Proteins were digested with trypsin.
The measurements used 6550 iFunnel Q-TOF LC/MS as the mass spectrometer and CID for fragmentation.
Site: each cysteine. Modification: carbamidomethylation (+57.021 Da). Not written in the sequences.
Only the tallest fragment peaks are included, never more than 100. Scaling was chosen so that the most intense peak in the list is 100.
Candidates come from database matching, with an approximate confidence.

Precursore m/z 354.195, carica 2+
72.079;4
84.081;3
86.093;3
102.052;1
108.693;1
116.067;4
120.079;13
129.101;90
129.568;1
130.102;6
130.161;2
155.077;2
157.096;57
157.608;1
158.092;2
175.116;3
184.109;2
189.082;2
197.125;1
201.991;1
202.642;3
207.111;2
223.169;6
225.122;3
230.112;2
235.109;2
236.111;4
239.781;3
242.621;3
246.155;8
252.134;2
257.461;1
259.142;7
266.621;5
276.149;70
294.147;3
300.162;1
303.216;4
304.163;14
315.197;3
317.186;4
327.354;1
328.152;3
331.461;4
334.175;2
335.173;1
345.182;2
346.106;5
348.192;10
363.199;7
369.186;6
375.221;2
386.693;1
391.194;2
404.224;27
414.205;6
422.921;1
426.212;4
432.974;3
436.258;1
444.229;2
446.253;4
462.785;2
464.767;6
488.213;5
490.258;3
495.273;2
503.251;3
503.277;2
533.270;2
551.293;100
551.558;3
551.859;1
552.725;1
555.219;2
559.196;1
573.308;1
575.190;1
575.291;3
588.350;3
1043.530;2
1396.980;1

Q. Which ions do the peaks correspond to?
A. 72.079 -> Imm-V; 120.079 -> Imm-F; 129.101 -> a2; 130.102 -> a2 13C; 157.096 -> b2; 158.092 -> y1-NH3; 175.116 -> y1; 230.112 -> int SAA; 246.155 -> y2; 276.149 -> y5 2+; 300.162 -> y3-NH3; 304.163 -> b3; 334.175 -> int VFS; 363.199 -> a4; 391.194 -> b4; 404.224 -> y4; 444.229 -> b5-H2O; 533.270 -> b6; 551.293 -> y5

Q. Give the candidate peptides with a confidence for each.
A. GVFSAAR (prob. 85%)